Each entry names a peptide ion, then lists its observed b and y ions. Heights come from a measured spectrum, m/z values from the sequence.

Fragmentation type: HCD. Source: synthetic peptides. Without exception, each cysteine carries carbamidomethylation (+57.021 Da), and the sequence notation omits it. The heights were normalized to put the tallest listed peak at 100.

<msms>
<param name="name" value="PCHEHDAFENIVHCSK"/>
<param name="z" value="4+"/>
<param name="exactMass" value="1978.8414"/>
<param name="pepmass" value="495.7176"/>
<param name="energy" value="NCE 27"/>
<mz_array>147.113 258.091 266.121 315.655 331.129 388.643 394.175 413.161 424.161 486.226 497.695 524.192 529.565 531.234 562.217 567.274 574.927 602.793 619.238 628.270 630.303 660.306 675.780 743.387 857.430 994.384</mz_array>
<intensity_array>6 4 9 8 9 16 16 4 15 11 17 2 3 59 30 7 14 10 100 18 37 9 19 7 3 2</intensity_array>
<label>"y1" "b2" "y4^2" "y5^2" "b5^2" "b6^2" "y3" "b10^3" "b7^2" "y12^3" "b8^2" "b4" "b13^3" "y4" "b9^2" "y9^2" "y14^3" "y10^2" "b10^2" "y15^3" "y5" "y11^2" "b11^2" "y6" "y7" "b8"</label>
</msms>

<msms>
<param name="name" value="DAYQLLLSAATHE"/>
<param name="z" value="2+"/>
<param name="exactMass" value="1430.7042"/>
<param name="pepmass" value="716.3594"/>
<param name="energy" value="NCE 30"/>
<mz_array>187.071 285.119 350.135 386.167 457.204 478.193 528.241 591.277 615.273 623.327 704.361 728.357 841.441 904.477 954.525 1082.584</mz_array>
<intensity_array>16 50 33 33 29 42 35 44 94 4 16 92 100 4 71 21</intensity_array>
<label>"b2" "y2" "b3" "y3" "y4" "b4" "y5" "b5" "y6" "y11^2" "b6" "y7" "y8" "b8" "y9" "y10"</label>
</msms>

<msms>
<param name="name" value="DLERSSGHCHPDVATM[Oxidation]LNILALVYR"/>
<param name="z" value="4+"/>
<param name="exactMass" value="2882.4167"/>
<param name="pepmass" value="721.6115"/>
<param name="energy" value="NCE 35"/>
<mz_array>175.119 229.118 338.182 437.251 464.530 497.553 550.335 554.914 590.252 603.926 621.372 679.635 696.292 717.330 734.456 745.826 781.344 831.868 847.540 905.386 961.583 961.928 1018.949 1075.491 1179.496</mz_array>
<intensity_array>55 38 12 17 4 4 39 4 9 8 100 8 25 18 93 15 37 22 23 52 12 17 26 5 8</intensity_array>
<label>"y1" "b2" "y2" "y3" "b12^3" "b13^3" "y4" "b15^3" "b10^2" "b16^3" "y5" "b18^3" "b12^2" "b19^3" "y6" "b13^2" "b14^2" "b15^2" "y7" "b16^2" "y8" "b17^2" "b18^2" "b19^2" "b10"</label>
</msms>

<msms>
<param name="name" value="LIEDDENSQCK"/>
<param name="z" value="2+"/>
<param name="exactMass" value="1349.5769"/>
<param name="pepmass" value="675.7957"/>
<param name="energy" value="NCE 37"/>
<mz_array>147.113 227.175 307.143 356.218 435.202 522.234 619.254 636.277 765.320 880.346 995.373 1124.416 1237.500</mz_array>
<intensity_array>13 68 100 3 20 55 12 34 21 23 29 54 6</intensity_array>
<label>"y1" "b2" "y2" "b3" "y3" "y4" "y10^2" "y5" "y6" "y7" "y8" "y9" "y10"</label>
</msms>

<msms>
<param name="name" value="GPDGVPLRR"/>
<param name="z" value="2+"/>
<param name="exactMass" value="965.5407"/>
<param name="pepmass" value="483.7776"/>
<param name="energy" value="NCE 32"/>
<mz_array>155.081 175.119 270.108 271.182 320.716 327.130 331.220 349.227 406.741 426.198 444.304 455.267 541.357 640.425 697.447 792.436 812.474</mz_array>
<intensity_array>8 45 17 29 2 13 1 100 6 7 2 8 44 1 5 8 5</intensity_array>
<label>"b2" "y1" "b3" "y4^2" "y5^2" "b4" "y2" "y6^2" "y7^2" "b5" "y3" "y8^2" "y4" "y5" "y6" "b8" "y7"</label>
</msms>

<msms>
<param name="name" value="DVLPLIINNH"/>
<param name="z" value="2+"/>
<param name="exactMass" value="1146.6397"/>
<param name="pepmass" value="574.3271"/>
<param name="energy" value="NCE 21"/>
<mz_array>215.103 328.187 384.163 410.737 425.239 467.279 497.247 538.324 610.331 651.408 723.415 820.468 933.552</mz_array>
<intensity_array>34 25 4 100 2 32 8 2 6 3 3 60 4</intensity_array>
<label>"b2" "b3" "y3" "y7^2" "b4" "y8^2" "y4" "b5" "y5" "b6" "y6" "y7" "y8"</label>
</msms>

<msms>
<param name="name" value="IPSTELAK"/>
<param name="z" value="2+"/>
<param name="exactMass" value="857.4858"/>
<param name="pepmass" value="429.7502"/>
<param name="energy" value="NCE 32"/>
<mz_array>147.113 211.144 218.150 331.234 373.208 460.277 528.266 561.324 648.356 745.409</mz_array>
<intensity_array>11 4 9 9 100 4 13 18 61 54</intensity_array>
<label>"y1" "b2" "y2" "y3" "y7^2" "y4" "b5" "y5" "y6" "y7"</label>
</msms>

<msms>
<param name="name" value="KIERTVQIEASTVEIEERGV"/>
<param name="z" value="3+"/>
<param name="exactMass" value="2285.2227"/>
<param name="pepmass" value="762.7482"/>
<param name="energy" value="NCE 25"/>
<mz_array>331.209 351.693 428.256 460.251 465.748 484.798 549.319 559.788 584.838 589.294 628.354 678.878 702.378 727.446 728.412 792.933 831.421 849.475 855.505 913.997 930.489 958.508 968.589 1023.029 1031.537 1079.571 1097.631 1118.569 1168.668 1189.606 1255.700 1318.649</mz_array>
<intensity_array>6 2 23 20 4 28 53 4 63 31 32 33 44 6 37 43 100 12 10 9 51 3 8 7 25 12 9 30 8 21 3 5</intensity_array>
<label>"y3" "y6^2" "b7^2" "y4" "y8^2" "b8^2" "b9^2" "y10^2" "b10^2" "y5" "b11^2" "b12^2" "y6" "b6" "b13^2" "b14^2" "y7" "b15^2" "b7" "b16^2" "y8" "y17^2" "b8" "y18^2" "y9" "y19^2" "b9" "y10" "b10" "y11" "b11" "y12"</label>
</msms>

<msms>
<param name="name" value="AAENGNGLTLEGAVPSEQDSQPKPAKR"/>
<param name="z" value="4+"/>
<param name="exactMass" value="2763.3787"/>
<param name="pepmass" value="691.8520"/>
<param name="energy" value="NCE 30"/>
<mz_array>143.081 175.119 456.275 471.304 489.923 522.946 577.817 642.339 685.855 696.452 727.337 734.381 783.915 819.434 828.385 847.945 911.542 912.466 941.469 1026.569 1127.533 1198.570</mz_array>
<intensity_array>2 3 2 6 18 1 2 3 7 9 2 100 6 2 3 11 4 4 2 2 3 4</intensity_array>
<label>"b2" "y1" "y8^2" "y4" "y13^3" "y14^3" "y10^2" "y11^2" "y12^2" "y6" "b8" "y13^2" "y14^2" "y15^2" "b9" "y16^2" "y8" "y17^2" "b10" "y9" "b12" "b13"</label>
</msms>

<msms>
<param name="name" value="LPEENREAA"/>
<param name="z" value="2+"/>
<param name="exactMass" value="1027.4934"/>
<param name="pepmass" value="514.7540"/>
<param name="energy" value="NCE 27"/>
<mz_array>211.144 340.187 434.712 458.212 470.230 560.279 689.321 818.364 915.417</mz_array>
<intensity_array>4 1 1 100 5 3 6 14 11</intensity_array>
<label>"b2" "b3" "b7^2" "y8^2" "b8^2" "y5" "y6" "y7" "y8"</label>
</msms>

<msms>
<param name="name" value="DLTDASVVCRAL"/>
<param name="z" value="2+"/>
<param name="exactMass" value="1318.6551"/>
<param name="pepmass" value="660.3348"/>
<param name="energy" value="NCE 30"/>
<mz_array>132.102 203.139 229.118 330.166 359.240 402.723 445.193 516.230 519.271 603.262 618.339 717.408 804.440 875.477 990.504 1091.551</mz_array>
<intensity_array>5 4 77 73 17 10 13 12 50 6 90 44 100 42 47 34</intensity_array>
<label>"y1" "y2" "b2" "b3" "y3" "y7^2" "b4" "b5" "y4" "b6" "y5" "y6" "y7" "y8" "y9" "y10"</label>
</msms>

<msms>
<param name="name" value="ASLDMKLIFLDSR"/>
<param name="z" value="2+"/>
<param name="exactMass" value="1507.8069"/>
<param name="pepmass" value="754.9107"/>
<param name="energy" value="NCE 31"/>
<mz_array>159.076 175.119 262.151 272.160 377.178 387.187 490.262 496.300 518.228 561.821 619.334 637.330 646.323 675.876 719.392 750.414 759.407 863.499 872.491 991.594 1019.559 1122.634 1132.643 1237.661 1247.670 1350.745</mz_array>
<intensity_array>10 12 100 5 10 36 12 12 12 12 14 57 7 14 14 62 29 93 26 43 7 21 2 17 14 5</intensity_array>
<label>"b2" "y1" "y2" "b3" "y3" "b4" "y4" "y8^2" "b5" "y9^2" "y10^2" "y5" "b6" "y11^2" "y12^2" "y6" "b7" "y7" "b8" "y8" "b9" "y9" "b10" "y10" "b11" "y11"</label>
</msms>

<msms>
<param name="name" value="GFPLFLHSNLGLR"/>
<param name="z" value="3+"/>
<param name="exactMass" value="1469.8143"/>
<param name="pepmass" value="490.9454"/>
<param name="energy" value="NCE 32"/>
<mz_array>175.119 205.097 288.203 345.224 398.725 455.267 458.309 528.801 572.352 585.343 633.870 659.383 796.442 909.526 1056.595</mz_array>
<intensity_array>32 20 24 27 71 24 24 66 34 56 76 95 100 39 32</intensity_array>
<label>"y1" "b2" "y2" "y3" "y7^2" "y8^2" "y4" "y9^2" "y5" "y10^2" "y11^2" "y6" "y7" "y8" "y9"</label>
</msms>

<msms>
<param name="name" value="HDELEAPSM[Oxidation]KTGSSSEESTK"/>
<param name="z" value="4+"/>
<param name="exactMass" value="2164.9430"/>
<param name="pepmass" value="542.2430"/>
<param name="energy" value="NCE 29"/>
<mz_array>147.113 248.160 253.093 312.635 335.193 382.136 464.235 491.224 495.220 496.221 514.903 570.773 593.278 624.262 644.290 656.796 680.310 687.806 695.299 736.333 767.342 771.851 911.395 1012.443 1140.538</mz_array>
<intensity_array>7 4 11 6 7 17 10 100 41 10 5 4 9 92 11 3 9 34 50 95 7 10 9 11 3</intensity_array>
<label>"y1" "y2" "b2" "b5^2" "y3" "b3" "y4" "y14^3" "b4" "b14^3" "y15^3" "y11^2" "y5" "b5" "y12^2" "b12^2" "y6" "y13^2" "b6" "y14^2" "y7" "y15^2" "y9" "y10" "y11"</label>
</msms>